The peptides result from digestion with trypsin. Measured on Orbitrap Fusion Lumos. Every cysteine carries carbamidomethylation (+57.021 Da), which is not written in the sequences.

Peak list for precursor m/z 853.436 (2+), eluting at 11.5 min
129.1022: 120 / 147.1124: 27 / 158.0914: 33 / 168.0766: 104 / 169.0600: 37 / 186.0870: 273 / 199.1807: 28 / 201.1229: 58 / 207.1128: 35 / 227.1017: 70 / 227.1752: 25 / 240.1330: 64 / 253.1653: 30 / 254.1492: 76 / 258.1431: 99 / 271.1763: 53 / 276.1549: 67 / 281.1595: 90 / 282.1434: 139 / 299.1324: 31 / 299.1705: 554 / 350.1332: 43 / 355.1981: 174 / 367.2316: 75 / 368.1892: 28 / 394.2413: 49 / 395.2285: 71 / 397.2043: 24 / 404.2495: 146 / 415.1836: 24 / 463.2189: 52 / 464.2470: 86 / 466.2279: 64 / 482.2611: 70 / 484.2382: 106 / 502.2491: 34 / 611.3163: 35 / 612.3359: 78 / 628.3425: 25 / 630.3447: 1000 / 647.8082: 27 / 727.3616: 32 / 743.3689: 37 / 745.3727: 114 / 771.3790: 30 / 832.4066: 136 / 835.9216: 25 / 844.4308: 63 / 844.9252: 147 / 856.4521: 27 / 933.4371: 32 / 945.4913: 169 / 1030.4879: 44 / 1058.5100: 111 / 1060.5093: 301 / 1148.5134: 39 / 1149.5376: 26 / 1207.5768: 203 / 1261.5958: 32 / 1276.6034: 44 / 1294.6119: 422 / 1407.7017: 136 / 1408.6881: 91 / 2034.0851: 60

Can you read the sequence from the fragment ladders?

The precursor at m/z 853.436, charge 2+, has a neutral mass of 1704.857 Da.

y series, read from the C-terminus, starting from water plus a proton (19.018):
y1 147.1124: +128.0946 = K
y2 276.1549: +129.0425 = E
y3 404.2495: +128.0946 = K
y5 630.3447: +226.0952 = a gap that could be E + P
y6 745.3727: +115.0280 = D
y7 832.4066: +87.0339 = S
y8 945.4913: +113.0847 = L/I
y9 1060.5093: +115.0180 = D
y10 1207.5768: +147.0675 = F
y11 1294.6119: +87.0351 = S
y12 1407.7017: +113.0898 = L/I
Going from the last y ion to the whole peptide (MH+): 298.16 = a gap, not read here

The b ladder begins at 1.007 (a proton) and is read from the N-terminus:
b2 186.0870: +185.0797 = a gap that could be A + N, or G + Q
b3 299.1705: +113.0835 = L/I

From these steps alone: [185.0797 Da]LLSFDLSD[226.0952 Da]KEK. Mass does not tell L from I, so L stands for either.

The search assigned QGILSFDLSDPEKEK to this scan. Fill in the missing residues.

- QG: calculated 185.080, observed 185.0797
- PE: calculated 226.095, observed 226.0952
Peptide mass: 1704.857 Da (calculated).

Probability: 99%
Fragment assignments: y1-H2O 129.1022 | y1 147.1124 | a2 158.0914 | b2-H2O 168.0766 | b2-NH3 169.0600 | b2 186.0870 | internal IL-CO 199.1807 | internal LS 201.1229 | internal PE 227.1017 | internal IL 227.1752 | y2-H2O 258.1431 | a3 271.1763 | y2 276.1549 | b3-H2O 281.1595 | b3-NH3 282.1434 | b3 299.1705 | internal SFD 350.1332 | internal PEK 355.1981 | b4-H2O 394.2413 | b4-NH3 395.2285 | y3 404.2495 | internal LSFD 463.2189 | y8-H2O++ 464.2470 | b5-NH3 482.2611 | internal PEKE 484.2382 | y5-H2O 612.3359 | b6-H2O 628.3425 | y5 630.3447 | y11++ 647.8082 | y6-H2O 727.3616 | b7-H2O 743.3689 | y6 745.3727 | b14-H2O++ 771.3790 | y7 832.4066 | precursor-H2O++ 844.4308 | precursor-NH3++ 844.9252 | b8-H2O 856.4521 | y8 945.4913 | b10-H2O 1058.5100 | y9 1060.5093 | y10 1207.5768 | y11-H2O 1276.6034 | y11 1294.6119 | y12 1407.7017